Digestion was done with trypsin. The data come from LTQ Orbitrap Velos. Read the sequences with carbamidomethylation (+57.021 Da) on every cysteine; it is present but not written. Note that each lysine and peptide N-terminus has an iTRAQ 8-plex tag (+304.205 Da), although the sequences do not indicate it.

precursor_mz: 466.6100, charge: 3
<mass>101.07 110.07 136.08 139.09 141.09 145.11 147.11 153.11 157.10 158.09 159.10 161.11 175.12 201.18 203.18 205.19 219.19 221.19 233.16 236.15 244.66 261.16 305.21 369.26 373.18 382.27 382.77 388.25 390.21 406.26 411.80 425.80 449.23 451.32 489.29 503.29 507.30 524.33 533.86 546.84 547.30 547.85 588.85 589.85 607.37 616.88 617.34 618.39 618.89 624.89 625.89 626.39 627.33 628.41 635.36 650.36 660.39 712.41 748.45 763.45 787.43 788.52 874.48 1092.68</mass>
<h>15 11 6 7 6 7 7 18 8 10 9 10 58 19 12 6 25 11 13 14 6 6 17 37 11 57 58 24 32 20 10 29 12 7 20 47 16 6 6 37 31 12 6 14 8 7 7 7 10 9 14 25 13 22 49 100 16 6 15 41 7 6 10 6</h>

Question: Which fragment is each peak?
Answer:
- y5, 650.36
- y1, 175.12
- b3, 635.36
- y4, 503.29
- y6, 763.45
- y3, 390.21
- b1, 406.26
- b2-H2O, 489.29
- b2, 507.30
- Q immonium, 101.07
- b4, 748.45
- y3-NH3, 373.18
- y7-NH3, 874.48
- y1-NH3, 158.09
- a3, 607.37

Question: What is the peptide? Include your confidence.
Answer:
1. TTQIFINTR [fairly confident, 90%]

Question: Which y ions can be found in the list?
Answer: y1, y3, y4, y5 and y6.

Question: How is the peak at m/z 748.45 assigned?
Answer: m/z 748.45, ion b4, the first 4 residues (TTQI), charge 1+.

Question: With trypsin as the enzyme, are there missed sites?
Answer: It has none.

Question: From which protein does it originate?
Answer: peptidylprolyl isomerase (PTTT1_LOCUS21879, A0A8J9T5A8), residues 65 to 73.